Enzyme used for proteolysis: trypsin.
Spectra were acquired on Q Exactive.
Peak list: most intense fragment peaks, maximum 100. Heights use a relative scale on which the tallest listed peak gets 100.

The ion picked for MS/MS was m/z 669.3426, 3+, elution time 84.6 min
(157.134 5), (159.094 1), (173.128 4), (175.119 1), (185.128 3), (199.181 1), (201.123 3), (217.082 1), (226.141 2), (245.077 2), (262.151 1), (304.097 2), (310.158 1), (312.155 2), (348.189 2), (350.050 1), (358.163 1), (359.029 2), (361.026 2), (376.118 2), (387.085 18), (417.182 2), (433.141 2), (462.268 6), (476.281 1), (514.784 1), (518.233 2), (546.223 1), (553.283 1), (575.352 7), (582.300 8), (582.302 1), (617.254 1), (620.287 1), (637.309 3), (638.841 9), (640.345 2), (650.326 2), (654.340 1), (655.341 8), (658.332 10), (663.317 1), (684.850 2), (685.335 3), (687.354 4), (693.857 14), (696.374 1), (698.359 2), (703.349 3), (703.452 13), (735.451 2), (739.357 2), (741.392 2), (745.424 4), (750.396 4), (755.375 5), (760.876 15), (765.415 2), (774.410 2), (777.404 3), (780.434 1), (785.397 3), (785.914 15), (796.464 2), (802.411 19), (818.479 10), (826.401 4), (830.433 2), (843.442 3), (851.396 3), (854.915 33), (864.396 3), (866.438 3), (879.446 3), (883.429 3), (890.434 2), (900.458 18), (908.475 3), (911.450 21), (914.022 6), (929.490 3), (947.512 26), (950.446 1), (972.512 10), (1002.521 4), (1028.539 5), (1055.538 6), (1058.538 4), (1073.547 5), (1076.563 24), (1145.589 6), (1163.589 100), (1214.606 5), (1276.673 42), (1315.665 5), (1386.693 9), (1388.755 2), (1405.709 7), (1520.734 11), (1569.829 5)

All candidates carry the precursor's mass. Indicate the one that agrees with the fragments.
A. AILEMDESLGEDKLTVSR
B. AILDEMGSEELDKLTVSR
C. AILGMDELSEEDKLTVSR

Answer: C

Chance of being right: 99%
Ions assigned: 175.119 y1; 262.151 y2; 462.268 y4; 575.352 y5; 703.452 y6; 818.479 y7; 947.512 y8; 1076.563 y9; 1163.589 y10; 582.300 y10++; 1276.673 y11; 638.841 y11++; 1405.709 y12; 703.349 y12++; 1520.734 y13; 760.876 y13++; 826.401 y14++; 854.915 y15++; 911.450 y16++; 185.128 b2; 843.442 b8; 929.490 y8-H2O; 1058.538 y9-H2O; 1145.589 y10-H2O; 157.134 a2; 173.128 internal LS-CO; 201.123 internal LS; 217.082 internal SE; 245.077 internal DE; 304.097 internal GMD; 358.163 internal DEL; 376.118 internal MDE; 417.182 internal LGMD; 433.141 internal GMDE